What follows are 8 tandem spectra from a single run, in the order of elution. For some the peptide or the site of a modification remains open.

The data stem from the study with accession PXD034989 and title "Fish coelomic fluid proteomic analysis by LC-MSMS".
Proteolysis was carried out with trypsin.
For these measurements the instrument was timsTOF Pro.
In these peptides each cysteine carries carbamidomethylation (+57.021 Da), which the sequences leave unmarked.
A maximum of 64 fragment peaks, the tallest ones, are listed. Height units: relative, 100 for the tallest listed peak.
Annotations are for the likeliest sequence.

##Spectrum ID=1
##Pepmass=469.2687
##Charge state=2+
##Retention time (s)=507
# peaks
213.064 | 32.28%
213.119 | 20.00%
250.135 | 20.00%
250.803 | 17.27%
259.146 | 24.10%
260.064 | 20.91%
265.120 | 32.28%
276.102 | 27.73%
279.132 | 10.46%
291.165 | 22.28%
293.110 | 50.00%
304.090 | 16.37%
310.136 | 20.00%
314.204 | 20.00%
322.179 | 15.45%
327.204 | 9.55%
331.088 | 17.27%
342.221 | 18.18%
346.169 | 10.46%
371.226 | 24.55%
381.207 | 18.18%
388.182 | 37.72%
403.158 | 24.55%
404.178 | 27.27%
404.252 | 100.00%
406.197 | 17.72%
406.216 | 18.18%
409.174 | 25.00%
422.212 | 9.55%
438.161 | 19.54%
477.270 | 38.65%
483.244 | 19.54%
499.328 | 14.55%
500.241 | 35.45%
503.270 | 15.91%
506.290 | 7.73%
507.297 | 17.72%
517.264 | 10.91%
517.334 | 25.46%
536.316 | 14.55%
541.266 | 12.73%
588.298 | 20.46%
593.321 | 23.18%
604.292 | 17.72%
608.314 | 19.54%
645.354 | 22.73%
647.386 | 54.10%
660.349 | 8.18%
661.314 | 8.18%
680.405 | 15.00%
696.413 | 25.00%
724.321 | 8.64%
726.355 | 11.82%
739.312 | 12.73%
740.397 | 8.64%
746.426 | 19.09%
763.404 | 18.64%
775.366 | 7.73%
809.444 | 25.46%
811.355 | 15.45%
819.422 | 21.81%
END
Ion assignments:
291.165,y3
404.178,b3-NH3
404.252,y4
406.197,int. EYL
477.270,int. YLIS
499.328,y5-H2O
517.264,b4-NH3
517.334,y5
647.386,b5
680.405,y6
809.444,y7
Peptide: KEYLISGK (0.75) or anything else (0.25)

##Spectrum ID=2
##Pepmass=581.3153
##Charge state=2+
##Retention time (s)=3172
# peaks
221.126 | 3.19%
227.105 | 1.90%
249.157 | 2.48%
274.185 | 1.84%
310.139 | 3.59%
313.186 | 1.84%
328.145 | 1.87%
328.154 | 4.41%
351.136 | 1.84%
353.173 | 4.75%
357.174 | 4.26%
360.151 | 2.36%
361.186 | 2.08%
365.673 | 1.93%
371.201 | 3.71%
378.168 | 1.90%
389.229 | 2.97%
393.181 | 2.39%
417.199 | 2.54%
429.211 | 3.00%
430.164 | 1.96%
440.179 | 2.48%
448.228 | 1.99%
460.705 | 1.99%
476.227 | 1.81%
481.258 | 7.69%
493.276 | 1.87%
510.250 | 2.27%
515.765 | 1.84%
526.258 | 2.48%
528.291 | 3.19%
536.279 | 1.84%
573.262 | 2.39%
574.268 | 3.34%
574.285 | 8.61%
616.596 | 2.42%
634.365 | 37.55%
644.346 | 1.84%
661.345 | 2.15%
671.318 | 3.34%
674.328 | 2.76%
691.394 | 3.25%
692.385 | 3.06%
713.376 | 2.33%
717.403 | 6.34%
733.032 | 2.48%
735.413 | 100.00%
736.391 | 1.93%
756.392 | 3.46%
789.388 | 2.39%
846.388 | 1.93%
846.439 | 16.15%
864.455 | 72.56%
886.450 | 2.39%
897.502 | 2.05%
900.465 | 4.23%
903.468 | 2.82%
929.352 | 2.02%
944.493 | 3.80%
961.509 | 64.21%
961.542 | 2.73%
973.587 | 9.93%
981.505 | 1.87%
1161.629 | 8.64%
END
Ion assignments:
274.185,y2
313.186,int. VNV
361.186,int. FVN
371.201,y3-NH3
481.258,y8²⁺
510.250,b5-H2O
574.285,int. PETFV
634.365,y5
717.403,y6-H2O
735.413,y6
756.392,b7-H2O
846.439,y7-H2O
864.455,y7
961.509,y8
1161.629,p
Peptide: SLPETFVNVR (0.95)
Calculated monoisotopic mass: 1160.6190 Da

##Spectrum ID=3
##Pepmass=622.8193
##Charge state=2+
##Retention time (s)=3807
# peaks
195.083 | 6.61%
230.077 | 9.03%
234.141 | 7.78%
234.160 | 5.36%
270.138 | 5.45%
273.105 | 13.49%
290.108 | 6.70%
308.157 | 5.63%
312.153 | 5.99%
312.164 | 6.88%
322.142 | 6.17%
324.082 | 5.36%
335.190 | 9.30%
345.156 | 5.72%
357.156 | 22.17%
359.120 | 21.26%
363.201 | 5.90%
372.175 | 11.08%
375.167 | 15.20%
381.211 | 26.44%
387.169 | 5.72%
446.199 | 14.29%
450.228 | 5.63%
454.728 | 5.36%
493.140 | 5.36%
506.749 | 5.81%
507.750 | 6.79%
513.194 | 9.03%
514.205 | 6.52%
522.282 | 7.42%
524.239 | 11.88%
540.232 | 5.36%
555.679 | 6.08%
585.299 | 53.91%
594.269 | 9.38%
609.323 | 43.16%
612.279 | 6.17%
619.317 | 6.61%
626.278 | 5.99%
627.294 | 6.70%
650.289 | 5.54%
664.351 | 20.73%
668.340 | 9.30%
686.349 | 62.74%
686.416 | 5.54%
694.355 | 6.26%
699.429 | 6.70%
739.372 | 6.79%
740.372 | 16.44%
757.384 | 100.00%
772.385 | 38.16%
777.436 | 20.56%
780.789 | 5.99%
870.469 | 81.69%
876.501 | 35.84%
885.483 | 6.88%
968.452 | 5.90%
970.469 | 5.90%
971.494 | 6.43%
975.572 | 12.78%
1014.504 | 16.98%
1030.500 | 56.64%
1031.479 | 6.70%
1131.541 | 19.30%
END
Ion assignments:
357.156,b3-H2O
375.167,b3
446.199,int. TCLA
506.749,y9-H2O²⁺
585.299,y5
668.340,y6-H2O
686.349,y6
739.372,y7-H2O
757.384,y7
870.469,y8
1030.500,y9
1131.541,y10
Peptide: LTCLATGFHPK (0.90)
Calculated monoisotopic mass: 1243.6383 Da

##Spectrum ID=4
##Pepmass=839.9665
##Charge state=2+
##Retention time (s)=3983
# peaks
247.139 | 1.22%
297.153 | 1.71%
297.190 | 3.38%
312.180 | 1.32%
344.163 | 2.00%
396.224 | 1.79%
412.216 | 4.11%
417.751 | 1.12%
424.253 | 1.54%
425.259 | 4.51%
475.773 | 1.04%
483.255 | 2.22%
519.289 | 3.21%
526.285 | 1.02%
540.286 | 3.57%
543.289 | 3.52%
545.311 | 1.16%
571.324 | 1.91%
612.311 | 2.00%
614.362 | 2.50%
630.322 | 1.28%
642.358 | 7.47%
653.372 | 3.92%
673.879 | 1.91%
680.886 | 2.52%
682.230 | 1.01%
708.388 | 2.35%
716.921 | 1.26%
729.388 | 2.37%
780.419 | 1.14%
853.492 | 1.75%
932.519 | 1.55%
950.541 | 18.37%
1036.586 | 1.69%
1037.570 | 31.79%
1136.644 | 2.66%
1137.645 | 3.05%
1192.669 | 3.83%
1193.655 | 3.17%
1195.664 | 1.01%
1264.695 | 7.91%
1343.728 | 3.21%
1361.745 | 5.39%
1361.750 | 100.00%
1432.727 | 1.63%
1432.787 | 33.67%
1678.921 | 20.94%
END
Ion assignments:
475.773,y8²⁺
519.289,y9²⁺
543.289,b5
642.358,b6
729.388,b7
853.492,y7
932.519,y8-H2O
950.541,y8
1037.570,y9
1136.644,y10
1137.645,y10 isotope
1678.921,p
Peptide: RADTVVSPHTLQARK (0.55) or anything else (0.45)

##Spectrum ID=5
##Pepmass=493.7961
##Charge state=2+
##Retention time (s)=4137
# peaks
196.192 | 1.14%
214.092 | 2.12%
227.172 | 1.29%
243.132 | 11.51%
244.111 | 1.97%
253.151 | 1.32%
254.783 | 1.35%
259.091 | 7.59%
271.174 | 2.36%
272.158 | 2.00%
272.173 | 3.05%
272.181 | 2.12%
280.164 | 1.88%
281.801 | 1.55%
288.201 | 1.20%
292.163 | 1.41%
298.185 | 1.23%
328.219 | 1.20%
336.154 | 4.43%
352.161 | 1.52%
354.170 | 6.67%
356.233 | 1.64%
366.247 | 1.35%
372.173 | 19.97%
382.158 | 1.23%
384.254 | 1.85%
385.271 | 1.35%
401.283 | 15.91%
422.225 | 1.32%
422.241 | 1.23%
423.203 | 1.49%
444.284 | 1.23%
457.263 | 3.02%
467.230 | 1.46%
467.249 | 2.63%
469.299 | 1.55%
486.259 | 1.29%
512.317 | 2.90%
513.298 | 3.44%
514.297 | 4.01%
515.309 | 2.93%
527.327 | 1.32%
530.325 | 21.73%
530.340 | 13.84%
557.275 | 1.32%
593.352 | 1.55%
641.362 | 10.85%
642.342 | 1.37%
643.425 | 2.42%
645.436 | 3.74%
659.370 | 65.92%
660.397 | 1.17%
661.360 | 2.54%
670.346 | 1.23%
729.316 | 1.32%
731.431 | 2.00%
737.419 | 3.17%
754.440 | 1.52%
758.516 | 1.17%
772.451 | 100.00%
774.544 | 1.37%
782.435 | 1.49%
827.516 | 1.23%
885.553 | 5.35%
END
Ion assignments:
227.172,int. LL
243.132,int. LE
259.091,int. EE
271.174,y2-NH3
288.201,y2
328.219,b3
372.173,int. LEE
384.254,y3-NH3
401.283,y3
457.263,b4
512.317,y4-H2O
513.298,y4-NH3
530.325,y4
641.362,y5-H2O
642.342,y5-NH3
659.370,y5
754.440,y6-H2O
772.451,y6
Peptide: TLLEEIIR (0.95)
Calculated monoisotopic mass: 985.5808 Da

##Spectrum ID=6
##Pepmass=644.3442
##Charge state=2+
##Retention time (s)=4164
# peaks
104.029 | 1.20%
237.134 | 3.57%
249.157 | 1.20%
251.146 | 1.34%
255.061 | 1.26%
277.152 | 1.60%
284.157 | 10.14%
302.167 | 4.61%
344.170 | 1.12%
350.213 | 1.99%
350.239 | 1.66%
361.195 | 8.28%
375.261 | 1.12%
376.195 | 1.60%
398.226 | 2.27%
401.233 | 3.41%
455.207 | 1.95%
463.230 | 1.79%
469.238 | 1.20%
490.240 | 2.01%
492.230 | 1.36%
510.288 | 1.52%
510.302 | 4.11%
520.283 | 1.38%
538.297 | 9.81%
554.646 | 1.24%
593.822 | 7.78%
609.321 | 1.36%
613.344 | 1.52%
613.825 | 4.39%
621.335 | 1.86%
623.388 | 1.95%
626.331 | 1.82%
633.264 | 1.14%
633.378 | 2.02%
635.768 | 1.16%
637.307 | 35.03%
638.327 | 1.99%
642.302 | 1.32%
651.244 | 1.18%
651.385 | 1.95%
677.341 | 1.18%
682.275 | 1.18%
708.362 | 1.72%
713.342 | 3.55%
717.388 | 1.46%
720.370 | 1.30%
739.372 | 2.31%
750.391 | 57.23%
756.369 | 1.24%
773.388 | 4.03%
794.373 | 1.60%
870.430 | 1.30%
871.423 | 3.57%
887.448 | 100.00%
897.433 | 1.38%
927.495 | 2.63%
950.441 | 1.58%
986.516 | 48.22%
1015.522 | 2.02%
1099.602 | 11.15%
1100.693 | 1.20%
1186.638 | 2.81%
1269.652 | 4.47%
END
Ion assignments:
237.134,int. VH
284.157,b3-H2O
302.167,b3
344.170,y2-NH3
361.195,y2
401.233,b4
490.240,y3
510.302,a5
520.283,b5-H2O
538.297,b5
593.822,y9²⁺
623.388,a6
633.378,b6-H2O
637.307,y4
651.385,b6
750.391,y5
870.430,y6-NH3
887.448,y6
927.495,b8
986.516,y7
1099.602,y8
1186.638,y9
Peptide: TSIVHLFEWR (0.98)
Calculated monoisotopic mass: 1286.6772 Da

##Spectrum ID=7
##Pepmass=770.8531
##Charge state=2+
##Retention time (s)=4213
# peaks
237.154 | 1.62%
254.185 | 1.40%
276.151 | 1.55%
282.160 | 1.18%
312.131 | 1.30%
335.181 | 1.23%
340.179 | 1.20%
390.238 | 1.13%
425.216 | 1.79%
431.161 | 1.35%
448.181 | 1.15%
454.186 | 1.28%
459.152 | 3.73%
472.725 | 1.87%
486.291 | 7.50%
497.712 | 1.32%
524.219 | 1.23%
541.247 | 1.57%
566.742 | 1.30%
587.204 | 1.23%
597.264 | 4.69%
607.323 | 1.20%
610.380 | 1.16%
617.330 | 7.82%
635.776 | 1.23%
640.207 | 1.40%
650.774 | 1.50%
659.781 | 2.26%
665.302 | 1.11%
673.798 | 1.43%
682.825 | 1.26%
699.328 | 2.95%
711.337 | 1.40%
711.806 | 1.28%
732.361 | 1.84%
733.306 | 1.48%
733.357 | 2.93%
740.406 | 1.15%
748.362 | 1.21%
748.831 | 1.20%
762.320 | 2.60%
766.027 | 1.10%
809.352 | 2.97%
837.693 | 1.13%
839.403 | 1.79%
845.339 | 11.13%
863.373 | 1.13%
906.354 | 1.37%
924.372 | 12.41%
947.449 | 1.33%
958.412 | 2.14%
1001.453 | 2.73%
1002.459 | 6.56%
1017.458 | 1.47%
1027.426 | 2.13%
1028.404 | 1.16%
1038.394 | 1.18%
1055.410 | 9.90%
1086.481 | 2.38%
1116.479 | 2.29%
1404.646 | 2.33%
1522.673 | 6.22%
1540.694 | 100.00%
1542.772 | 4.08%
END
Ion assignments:
425.216,y7²⁺
486.291,y4
617.330,y5
748.362,y6
906.354,b8-H2O
924.372,b8
1038.394,b9-NH3
1055.410,b9
1540.694,p
Peptide: QGDYDITMMELPK (0.45) or anything else (0.55)

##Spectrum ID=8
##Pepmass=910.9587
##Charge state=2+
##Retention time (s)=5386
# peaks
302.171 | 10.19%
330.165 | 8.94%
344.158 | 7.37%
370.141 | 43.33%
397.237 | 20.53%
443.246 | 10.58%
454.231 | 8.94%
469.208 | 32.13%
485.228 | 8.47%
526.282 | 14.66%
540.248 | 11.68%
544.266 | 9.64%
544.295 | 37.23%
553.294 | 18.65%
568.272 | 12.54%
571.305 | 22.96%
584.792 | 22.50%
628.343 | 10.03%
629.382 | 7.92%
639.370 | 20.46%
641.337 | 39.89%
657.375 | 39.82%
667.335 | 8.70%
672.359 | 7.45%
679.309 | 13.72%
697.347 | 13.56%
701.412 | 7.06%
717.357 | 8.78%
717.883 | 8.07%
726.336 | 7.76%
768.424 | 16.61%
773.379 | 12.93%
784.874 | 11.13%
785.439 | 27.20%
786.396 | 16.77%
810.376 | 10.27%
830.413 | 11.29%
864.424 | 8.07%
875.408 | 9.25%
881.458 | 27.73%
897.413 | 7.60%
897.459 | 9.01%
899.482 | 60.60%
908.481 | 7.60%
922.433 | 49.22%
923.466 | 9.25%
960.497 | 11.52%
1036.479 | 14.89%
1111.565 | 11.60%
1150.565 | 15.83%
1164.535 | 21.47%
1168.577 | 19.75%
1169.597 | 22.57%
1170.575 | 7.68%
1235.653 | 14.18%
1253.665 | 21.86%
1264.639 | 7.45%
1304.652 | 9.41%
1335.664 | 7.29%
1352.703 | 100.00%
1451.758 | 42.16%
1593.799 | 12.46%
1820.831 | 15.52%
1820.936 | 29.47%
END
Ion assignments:
443.246,int. ELIS
526.282,b5-H2O
544.295,b5
629.382,a6
639.370,b6-H2O
657.375,b6
679.309,y5
768.424,b7-NH3
785.439,b7
881.458,b8-H2O
899.482,b8
922.433,y7
1036.479,y8
1164.535,y9
1352.703,b12-H2O
Peptide: TELISLQNRSNNFER (0.35) or anything else (0.65)